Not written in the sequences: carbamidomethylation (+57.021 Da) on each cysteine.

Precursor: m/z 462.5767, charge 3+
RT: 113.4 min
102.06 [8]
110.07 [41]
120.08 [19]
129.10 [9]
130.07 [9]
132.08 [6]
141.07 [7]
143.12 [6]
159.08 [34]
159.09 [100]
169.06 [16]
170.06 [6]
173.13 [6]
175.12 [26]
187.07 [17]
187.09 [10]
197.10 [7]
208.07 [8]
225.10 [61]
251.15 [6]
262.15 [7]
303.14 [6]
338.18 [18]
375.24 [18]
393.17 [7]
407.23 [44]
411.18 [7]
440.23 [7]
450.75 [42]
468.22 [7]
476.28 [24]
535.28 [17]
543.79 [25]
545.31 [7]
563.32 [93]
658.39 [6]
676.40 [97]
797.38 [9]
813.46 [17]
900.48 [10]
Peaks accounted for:
a1: 102.06
Imm-H: 110.07
a2: 159.08
Imm-W: 159.09
b2-H2O: 169.06
y1: 175.12
b2: 187.07
SH-CO internal: 197.10
SH internal: 225.10
HL internal: 251.15
y2: 262.15
SHL internal: 338.18
y3: 375.24
WSH-H2O internal: 393.17
y7++: 407.23
WSH internal: 411.18
y8++: 450.75
b4-H2O: 468.22
y4: 476.28
y9-NH3++: 535.28
y9++: 543.79
y5-H2O: 545.31
y5: 563.32
y6-H2O: 658.39
y6: 676.40
y7: 813.46
y8: 900.48
Top candidate: EGLWSHLSTISR (very high)
Monoisotopic mass: 1384.7099 Da
Matched intensity: 88%
Bond coverage: 10 of 11
Protein: Agenet domain-containing protein (SHCRBa_102_M12_R_320, A0A059PZ54)
Neutral mass: 1384.708 Da
Order taken from the database: E1-G2

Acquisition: Protein cleavage by trypsin. The peptides were measured on Q Exactive.